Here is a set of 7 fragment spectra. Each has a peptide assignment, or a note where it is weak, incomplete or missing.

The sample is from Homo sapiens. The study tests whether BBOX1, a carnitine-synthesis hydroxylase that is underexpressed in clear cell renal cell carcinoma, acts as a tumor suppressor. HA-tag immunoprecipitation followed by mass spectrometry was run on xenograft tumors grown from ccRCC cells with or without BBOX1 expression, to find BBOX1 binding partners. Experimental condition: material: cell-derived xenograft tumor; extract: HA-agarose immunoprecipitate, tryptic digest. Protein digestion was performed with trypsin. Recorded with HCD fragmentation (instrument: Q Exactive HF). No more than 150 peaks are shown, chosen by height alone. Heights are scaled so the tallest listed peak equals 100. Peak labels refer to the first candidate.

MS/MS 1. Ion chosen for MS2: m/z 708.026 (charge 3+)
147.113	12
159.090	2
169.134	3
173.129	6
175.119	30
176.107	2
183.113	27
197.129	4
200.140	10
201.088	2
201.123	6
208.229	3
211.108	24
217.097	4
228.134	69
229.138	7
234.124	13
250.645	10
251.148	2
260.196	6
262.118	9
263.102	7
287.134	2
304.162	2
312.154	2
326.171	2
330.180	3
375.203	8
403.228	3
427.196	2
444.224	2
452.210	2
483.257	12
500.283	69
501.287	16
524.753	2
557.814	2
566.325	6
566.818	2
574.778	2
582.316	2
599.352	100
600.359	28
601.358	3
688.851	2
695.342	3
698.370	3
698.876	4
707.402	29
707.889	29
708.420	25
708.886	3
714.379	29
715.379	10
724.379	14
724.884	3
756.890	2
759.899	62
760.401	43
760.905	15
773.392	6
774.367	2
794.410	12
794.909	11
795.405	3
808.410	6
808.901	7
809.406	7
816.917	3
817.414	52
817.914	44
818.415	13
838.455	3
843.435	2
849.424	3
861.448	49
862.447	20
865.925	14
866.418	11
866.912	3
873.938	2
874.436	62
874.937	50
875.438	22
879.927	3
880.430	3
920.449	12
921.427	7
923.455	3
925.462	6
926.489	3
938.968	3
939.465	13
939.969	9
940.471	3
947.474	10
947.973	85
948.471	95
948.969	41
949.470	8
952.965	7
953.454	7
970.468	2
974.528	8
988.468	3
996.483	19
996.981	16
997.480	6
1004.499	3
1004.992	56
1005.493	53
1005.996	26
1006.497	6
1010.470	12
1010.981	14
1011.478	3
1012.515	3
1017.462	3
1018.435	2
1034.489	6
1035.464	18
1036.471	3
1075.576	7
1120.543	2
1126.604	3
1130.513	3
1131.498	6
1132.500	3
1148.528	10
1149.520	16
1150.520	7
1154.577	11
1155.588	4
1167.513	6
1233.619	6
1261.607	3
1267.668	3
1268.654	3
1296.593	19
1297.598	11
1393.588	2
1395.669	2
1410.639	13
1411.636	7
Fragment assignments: 599.352 y5 | 948.471 y16^2 isotope | 947.973 y16^2 | 228.134 b2 | 500.283 y4 | 759.899 y13^2 | 874.436 y15^2 | 1004.992 y17^2 | 1005.493 y17^2 isotope | 817.414 y14^2 | 874.937 y15^2 isotope | 861.448 y7 | 817.914 y14^2 isotope | 760.401 y13^2 isotope | 948.969 y16^2 2nd isotope | 175.119 y1 | 714.379 y6 | 600.359 y5 isotope | 1005.996 y17^2 2nd isotope | 211.108 b2-NH3 | 875.438 y15^2 2nd isotope | 862.447 y7 isotope | 996.483 y17-NH3^2 | 501.287 y4 isotope | 996.981 y17-NH3^2 isotope | 760.905 y13^2 2nd isotope | 724.379 y12^2 | 865.925 y15-NH3^2 | 234.124 internal-NF-CO | 818.415 y14^2 2nd isotope | 939.465 y16-NH3^2 | 483.257 y4-NH3 | 200.140 a2 | 1148.528 b10 | 715.379 y6 isotope | 250.645 y4^2 | 262.118 internal-NF | 939.969 y16-NH3^2 isotope | 974.528 y8 | 949.470 y16^2 3rd isotope | 375.203 b3 | 809.406 y14-NH3^2 isotope | 808.901 y14-NH3^2 | 229.138 b2 isotope | 263.102 internal-FD | 1075.576 y9 | 1006.497 y17^2 3rd isotope | 997.480 y17-NH3^2 2nd isotope | 1131.498 b10-NH3 | 808.410 y14-H2O^2 | 1233.619 a11 | 197.129 internal-VP | 1130.513 b10-H2O | 1261.607 b11 | 1132.500 b10-NH3 isotope | 938.968 y16-H2O^2 | 169.134 internal-VP-CO | 403.228 y3 | 601.358 y5 2nd isotope | 724.884 y12^2 isotope | 940.471 y16-NH3^2 2nd isotope | 287.134 y2-NH3 | 304.162 y2 | 251.148 y4^2 isotope | 1120.543 a10 | 843.435 y7-H2O | 574.778 b10^2 | 444.224 internal-N(deam)ATR | 326.171 internal-PVE | 312.154 internal-DVP
Peptide matches:
1. INFNN(deam)ATRDTIFDVPVER [high, 95%]

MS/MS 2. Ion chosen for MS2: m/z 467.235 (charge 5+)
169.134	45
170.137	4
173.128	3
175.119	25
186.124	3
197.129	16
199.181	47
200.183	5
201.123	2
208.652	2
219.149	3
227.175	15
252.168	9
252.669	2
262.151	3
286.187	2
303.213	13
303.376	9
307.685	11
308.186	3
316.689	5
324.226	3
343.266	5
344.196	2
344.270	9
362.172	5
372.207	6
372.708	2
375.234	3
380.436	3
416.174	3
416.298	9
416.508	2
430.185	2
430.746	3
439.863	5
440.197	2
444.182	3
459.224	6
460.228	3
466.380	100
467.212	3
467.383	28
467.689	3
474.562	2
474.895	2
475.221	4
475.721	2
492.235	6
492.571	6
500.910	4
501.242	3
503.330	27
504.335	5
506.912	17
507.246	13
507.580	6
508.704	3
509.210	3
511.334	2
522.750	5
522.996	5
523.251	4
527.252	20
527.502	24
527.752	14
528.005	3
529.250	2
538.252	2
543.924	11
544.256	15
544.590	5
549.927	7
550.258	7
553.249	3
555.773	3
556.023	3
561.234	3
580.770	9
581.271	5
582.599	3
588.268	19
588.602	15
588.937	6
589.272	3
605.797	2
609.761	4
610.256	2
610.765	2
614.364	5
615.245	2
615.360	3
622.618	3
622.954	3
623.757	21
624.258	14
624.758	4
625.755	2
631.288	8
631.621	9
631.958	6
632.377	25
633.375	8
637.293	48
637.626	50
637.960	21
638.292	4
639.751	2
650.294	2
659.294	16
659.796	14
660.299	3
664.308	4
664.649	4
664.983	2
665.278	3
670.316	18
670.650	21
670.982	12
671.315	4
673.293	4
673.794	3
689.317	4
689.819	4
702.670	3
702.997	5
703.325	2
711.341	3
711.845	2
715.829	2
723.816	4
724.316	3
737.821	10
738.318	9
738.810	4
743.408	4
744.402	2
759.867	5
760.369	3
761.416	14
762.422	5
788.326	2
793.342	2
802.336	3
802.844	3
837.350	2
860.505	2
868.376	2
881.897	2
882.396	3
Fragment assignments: -
Peptide matches: no reliable match

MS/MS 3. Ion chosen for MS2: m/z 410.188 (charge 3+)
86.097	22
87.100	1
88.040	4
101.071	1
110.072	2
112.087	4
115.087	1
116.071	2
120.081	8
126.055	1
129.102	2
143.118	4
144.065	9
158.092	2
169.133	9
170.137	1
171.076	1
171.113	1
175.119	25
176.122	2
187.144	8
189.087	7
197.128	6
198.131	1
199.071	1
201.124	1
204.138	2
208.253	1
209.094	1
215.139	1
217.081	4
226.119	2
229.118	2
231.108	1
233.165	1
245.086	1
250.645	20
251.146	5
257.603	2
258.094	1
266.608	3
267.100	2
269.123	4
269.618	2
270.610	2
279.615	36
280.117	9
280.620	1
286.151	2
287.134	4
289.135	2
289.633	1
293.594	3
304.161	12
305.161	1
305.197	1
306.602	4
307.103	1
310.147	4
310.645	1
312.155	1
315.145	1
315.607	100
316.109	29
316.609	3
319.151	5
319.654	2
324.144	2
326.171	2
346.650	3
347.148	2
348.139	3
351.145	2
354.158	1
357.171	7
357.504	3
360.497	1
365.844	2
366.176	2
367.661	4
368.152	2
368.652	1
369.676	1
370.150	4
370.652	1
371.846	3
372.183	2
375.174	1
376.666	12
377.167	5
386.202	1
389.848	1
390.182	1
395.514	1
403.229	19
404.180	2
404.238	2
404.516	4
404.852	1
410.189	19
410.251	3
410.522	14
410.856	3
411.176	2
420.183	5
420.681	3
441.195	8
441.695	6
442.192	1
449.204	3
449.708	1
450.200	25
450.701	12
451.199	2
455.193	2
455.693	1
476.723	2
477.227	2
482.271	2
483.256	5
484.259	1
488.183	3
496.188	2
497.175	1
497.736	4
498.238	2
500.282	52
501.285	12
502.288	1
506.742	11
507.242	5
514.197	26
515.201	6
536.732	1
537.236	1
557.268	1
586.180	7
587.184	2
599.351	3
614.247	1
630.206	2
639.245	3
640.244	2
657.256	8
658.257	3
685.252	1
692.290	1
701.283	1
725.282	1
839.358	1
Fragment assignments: 500.282 y4 | 450.200 y7^2 | 175.119 y1 | 86.097 imm L/I | 250.645 y4^2 | 410.189 prec^3 | 403.229 y3 | 410.522 prec^3 isotope | 450.701 y7^2 isotope | 376.666 y6^2 | 304.161 y2 | 501.285 y4 isotope | 506.742 y8^2 | 169.133 internal-VP-CO | 187.144 internal-TI-CO | 441.195 y7-H2O^2 | 120.081 imm F | 189.087 a2 | 441.695 y7-H2O^2 isotope | 197.128 internal-VP | 483.256 y4-NH3 | 251.146 y4^2 isotope | 507.242 y8^2 isotope | 377.167 y6^2 isotope | 88.040 a1 | 367.661 y6-H2O^2 | 112.087 imm R-NH3 | 404.516 prec-NH3^3 | 287.134 y2-NH3 | 497.736 y8-H2O^2 | 217.081 b2 | 371.846 y9^3 | 410.856 prec^3 2nd isotope | 599.351 y5 | 372.183 y9^3 isotope | 326.171 internal-PVE | 498.238 y8-H2O^2 isotope | 158.092 y1-NH3 | 368.152 y6-NH3^2 | 286.151 y2-H2O | 451.199 y7^2 2nd isotope | 630.206 b5 | 482.271 y4-H2O | 176.122 y1 isotope | 229.118 internal-VE | 404.852 prec-NH3^3 isotope | 386.202 y3-NH3 | 557.268 y9^2 | 312.155 b3-H2O | 199.071 b2-H2O | 201.124 internal-VE-CO | 484.259 y4-NH3 isotope | 442.192 y7-H2O^2 2nd isotope | 305.161 y2 isotope | 215.139 internal-TI | 502.288 y4 2nd isotope | 87.100 imm L/I isotope | 170.137 internal-VP-CO isotope | 198.131 internal-VP isotope | 368.652 y6-NH3^2 isotope
Peptide matches:
1. DTIFDVPVER, carrying a calcium ion in place of two protons (+37.947 Da) at an undetermined site [high, 90%]

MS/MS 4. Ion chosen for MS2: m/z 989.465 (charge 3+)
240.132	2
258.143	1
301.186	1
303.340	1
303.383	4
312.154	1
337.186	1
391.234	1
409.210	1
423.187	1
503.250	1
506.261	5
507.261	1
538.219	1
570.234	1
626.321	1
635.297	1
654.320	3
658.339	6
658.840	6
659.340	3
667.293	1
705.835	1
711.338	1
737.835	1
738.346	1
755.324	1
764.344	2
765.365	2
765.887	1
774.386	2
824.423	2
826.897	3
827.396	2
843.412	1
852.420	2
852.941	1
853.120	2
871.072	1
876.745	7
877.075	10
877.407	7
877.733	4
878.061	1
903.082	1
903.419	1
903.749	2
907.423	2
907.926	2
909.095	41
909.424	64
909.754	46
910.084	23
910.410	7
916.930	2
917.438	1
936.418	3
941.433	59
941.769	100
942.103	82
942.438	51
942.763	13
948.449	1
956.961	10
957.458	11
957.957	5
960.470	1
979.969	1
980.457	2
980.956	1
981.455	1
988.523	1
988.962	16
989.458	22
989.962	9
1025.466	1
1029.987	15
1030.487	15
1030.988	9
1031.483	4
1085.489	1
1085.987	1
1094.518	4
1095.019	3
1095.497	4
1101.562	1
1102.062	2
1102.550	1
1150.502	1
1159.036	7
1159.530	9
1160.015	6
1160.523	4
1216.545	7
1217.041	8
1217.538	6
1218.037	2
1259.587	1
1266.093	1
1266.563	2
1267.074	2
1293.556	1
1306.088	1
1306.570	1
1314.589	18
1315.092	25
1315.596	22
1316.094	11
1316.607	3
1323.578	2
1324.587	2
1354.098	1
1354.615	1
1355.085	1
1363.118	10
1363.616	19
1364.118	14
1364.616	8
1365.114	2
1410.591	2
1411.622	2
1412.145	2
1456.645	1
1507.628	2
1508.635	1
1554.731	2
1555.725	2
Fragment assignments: 941.769 y26^3 isotope | 942.103 y26^3 2nd isotope | 941.433 y26^3 | 942.438 y26^3 3rd isotope | 1315.092 y24^2 isotope | 1315.596 y24^2 2nd isotope | 1363.616 y25^2 isotope | 1314.589 y24^2 | 1030.487 y19^2 isotope | 1029.987 y19^2 | 1364.118 y25^2 2nd isotope | 1316.094 y24^2 3rd isotope | 1363.118 y25^2 | 1159.530 y21^2 isotope | 1030.988 y19^2 2nd isotope | 1364.616 y25^2 3rd isotope | 1217.041 y22^2 isotope | 1216.545 y22^2 | 1159.036 y21^2 | 658.840 y12^2 isotope | 658.339 y12^2 | 1217.538 y22^2 2nd isotope | 506.261 internal-PPPVD | 1031.483 y19^2 3rd isotope | 1094.518 y20^2 | 1095.019 y20^2 isotope | 659.340 y12^2 2nd isotope | 1218.037 y22^2 3rd isotope | 774.386 y7 | 240.132 b3 | 916.930 y17^2 | 1354.615 y25-NH3^2 | 1266.093 y23^2 | 667.293 internal-PPVDEE | 391.234 internal-PPPV | 337.186 b4 | 917.438 y17^2 isotope | 1085.489 y20-H2O^2 | 1306.088 y24-NH3^2 | 1293.556 b25-H2O^2 | 409.210 internal-PPVD | 960.470 y8 | 1306.570 b13 | 1354.098 y25-H2O^2 | 1085.987 y20-H2O^2 isotope | 1150.502 y21-NH3^2 | 312.154 internal-PVD | 507.261 internal-PPPVD isotope
Peptide matches:
1. AAPPPVDEEPESSEVDAAGRWPGVC(cam)VSR picked at isotope +2 [high, 90%]

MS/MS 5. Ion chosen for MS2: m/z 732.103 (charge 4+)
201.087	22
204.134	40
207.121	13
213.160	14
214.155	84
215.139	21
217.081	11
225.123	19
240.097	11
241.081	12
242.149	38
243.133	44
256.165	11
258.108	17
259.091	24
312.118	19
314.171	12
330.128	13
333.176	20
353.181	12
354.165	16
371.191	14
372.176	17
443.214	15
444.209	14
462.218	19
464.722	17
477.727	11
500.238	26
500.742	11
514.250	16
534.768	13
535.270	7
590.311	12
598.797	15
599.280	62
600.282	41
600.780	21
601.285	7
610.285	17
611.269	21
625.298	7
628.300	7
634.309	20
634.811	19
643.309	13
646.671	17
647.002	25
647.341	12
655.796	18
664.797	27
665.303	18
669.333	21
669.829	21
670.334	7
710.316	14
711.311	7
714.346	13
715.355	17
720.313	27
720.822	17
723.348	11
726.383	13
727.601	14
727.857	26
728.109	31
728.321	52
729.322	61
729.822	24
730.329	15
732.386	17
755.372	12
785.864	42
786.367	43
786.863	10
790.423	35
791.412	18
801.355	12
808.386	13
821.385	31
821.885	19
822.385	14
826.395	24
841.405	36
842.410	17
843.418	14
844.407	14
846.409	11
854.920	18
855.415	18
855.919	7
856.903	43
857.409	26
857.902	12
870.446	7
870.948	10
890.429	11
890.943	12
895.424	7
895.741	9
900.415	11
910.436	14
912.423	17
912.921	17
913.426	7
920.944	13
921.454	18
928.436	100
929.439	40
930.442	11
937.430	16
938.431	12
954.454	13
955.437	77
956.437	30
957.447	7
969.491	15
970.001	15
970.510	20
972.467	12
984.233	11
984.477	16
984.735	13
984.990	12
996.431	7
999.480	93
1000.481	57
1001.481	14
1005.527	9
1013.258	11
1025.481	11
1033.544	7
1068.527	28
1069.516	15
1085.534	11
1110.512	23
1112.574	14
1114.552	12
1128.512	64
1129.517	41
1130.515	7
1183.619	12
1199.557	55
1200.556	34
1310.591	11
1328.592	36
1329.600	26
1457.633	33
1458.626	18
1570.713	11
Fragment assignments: -
Peptide matches: no confident match

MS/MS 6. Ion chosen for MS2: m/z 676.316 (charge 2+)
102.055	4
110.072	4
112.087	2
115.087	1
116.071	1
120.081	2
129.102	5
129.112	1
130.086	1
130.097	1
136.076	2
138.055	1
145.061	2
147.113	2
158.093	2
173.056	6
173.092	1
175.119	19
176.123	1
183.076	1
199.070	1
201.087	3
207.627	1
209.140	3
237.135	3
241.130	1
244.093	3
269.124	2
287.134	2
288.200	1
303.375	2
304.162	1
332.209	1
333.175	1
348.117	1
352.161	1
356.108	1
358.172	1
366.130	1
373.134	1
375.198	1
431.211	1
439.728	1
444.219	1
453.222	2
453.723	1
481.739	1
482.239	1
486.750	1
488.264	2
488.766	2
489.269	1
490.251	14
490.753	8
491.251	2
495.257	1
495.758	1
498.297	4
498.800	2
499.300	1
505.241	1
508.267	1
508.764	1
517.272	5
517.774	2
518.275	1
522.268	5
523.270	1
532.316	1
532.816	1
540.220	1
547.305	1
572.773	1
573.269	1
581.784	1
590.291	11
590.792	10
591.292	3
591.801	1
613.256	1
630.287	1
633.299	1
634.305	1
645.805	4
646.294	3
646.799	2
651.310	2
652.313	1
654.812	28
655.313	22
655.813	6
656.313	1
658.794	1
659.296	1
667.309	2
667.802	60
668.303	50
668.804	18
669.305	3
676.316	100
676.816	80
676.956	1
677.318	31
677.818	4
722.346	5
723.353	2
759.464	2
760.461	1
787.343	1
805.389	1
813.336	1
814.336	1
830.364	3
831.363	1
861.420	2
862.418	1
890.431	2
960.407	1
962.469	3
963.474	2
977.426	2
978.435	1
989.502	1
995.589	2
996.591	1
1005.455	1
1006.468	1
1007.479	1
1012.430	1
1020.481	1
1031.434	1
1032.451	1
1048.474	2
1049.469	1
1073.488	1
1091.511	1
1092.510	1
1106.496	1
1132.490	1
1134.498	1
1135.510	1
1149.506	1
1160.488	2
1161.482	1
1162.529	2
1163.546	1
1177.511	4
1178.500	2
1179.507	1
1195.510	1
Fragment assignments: 676.316 prec^2 | 676.816 prec^2 isotope | 667.802 prec-NH3^2 | 668.303 prec-NH3^2 isotope | 677.318 prec^2 2nd isotope | 175.119 y1 | 668.804 prec-NH3^2 2nd isotope | 490.251 y8^2 | 590.291 y10^2 | 590.792 y10^2 isotope | 490.753 y8^2 isotope | 173.056 b1 | 522.268 y4 | 722.346 y6 | 102.055 imm E | 677.818 prec^2 3rd isotope | 1177.511 b10 | 591.292 y10^2 2nd isotope | 962.469 y8-NH3 | 244.093 b2 | 201.087 internal-AE | 830.364 b7 | 669.305 prec-NH3^2 3rd isotope | 1160.488 b10-NH3 | 963.474 y8-NH3 isotope | 491.251 y8^2 2nd isotope | 861.420 y7-NH3 | 158.093 y1-NH3 | 651.310 y5 | 667.309 prec-H2O^2 | 145.061 a1 | 112.087 imm R-NH3 | 120.081 imm F | 287.134 y2-NH3 | 723.353 y6 isotope | 1048.474 b9 | 977.426 b8 | 173.092 internal-AE-CO | 1091.511 y9-NH3 | 1161.482 b10-NH3 isotope | 831.363 b7 isotope | 176.123 y1 isotope | 862.418 y7-NH3 isotope | 813.336 b7-NH3 | 523.270 y4 isotope | 431.211 y7-NH3^2 | 375.198 y3 | 358.172 y3-NH3 | 1049.469 b9 isotope | 1092.510 y9-NH3 isotope | 373.134 b3 | 481.739 y8-NH3^2 | 633.299 y5-H2O | 183.076 internal-AE-H2O | 978.435 b8 isotope | 652.313 y5 isotope | 1031.434 b9-NH3 | 630.287 b5 | 613.256 b5-NH3 | 304.162 y2 | 505.241 y4-NH3 | 960.407 b8-NH3 | 439.728 y7^2 | 814.336 b7-NH3 isotope | 129.112 imm R | 634.305 y5-H2O isotope | 482.239 y8-NH3^2 isotope
Peptide matches:
1. (carb)-EAETRAEFAER [high, 90%]

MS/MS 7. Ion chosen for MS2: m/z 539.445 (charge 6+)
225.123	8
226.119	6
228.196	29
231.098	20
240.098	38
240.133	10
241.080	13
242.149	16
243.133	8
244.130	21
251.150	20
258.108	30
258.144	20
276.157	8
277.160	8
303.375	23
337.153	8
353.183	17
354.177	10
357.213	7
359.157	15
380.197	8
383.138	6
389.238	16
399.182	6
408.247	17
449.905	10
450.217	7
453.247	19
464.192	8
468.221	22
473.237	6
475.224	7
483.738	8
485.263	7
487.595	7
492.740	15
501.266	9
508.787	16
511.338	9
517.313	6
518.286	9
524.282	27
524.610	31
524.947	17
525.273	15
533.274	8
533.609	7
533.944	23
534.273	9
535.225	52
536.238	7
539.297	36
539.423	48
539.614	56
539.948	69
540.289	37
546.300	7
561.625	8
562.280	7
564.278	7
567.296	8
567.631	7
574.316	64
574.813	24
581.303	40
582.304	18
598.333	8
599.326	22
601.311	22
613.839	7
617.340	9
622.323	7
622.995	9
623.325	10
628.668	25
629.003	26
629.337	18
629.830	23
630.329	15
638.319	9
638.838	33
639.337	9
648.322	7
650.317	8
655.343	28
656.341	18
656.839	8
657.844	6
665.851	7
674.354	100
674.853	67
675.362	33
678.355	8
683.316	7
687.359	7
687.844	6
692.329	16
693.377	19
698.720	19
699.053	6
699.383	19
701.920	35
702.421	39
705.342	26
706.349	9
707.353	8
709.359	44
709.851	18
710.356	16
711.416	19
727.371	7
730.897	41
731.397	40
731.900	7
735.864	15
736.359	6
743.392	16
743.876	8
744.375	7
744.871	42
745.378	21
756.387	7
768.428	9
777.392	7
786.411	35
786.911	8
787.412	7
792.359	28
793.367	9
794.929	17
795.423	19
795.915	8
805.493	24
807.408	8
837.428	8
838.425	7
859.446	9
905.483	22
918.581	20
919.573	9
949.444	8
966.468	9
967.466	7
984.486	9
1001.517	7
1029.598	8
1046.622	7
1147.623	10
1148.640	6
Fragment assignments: 674.354 y12^2 | 674.853 y12^2 isotope | 574.316 y10^2 | 709.359 b6-H2O | 730.897 y13^2 | 581.303 b5-H2O | 731.397 y13^2 isotope | 240.098 internal-AEG-H2O | 786.411 y14-NH3^2 | 638.838 y11^2 | 258.108 internal-AEG | 655.343 y5 | 574.813 y10^2 isotope | 629.830 y11-H2O^2 | 905.483 y7 | 599.326 b5 | 468.221 b4-H2O | 258.144 y2-H2O | 699.383 a6 | 453.247 y7^2 | 656.341 y5 isotope | 582.304 b5-H2O isotope | 794.929 y14^2 | 389.238 y3 | 508.787 y8-NH3^2 | 359.157 internal-TEQ | 492.740 b8^2 | 630.329 y11-H2O^2 isotope | 449.905 y12^3 | 1147.623 y10 | 354.177 b3-H2O | 768.428 y6 | 966.468 b8-H2O | 984.486 b8 | 638.319 y5-NH3 | 639.337 y11^2 isotope | 859.446 y15^2 | 501.266 y4-NH3 | 518.286 y4 | 276.157 y2 | 483.738 b8-H2O^2 | 837.428 b7-H2O | 786.911 y14-NH3^2 isotope | 380.197 internal-IHE | 650.317 b11^2 | 731.900 y13^2 2nd isotope | 967.466 b8-H2O isotope | 787.412 y14-NH3^2 2nd isotope | 665.851 y12-NH3^2 | 838.425 b7-H2O isotope | 727.371 b6 | 487.595 y13^3
Peptide matches:
1. ENKNLQQEISDLTEQIAEGGKHIHELEK picked at isotope +1 [very high, 99%]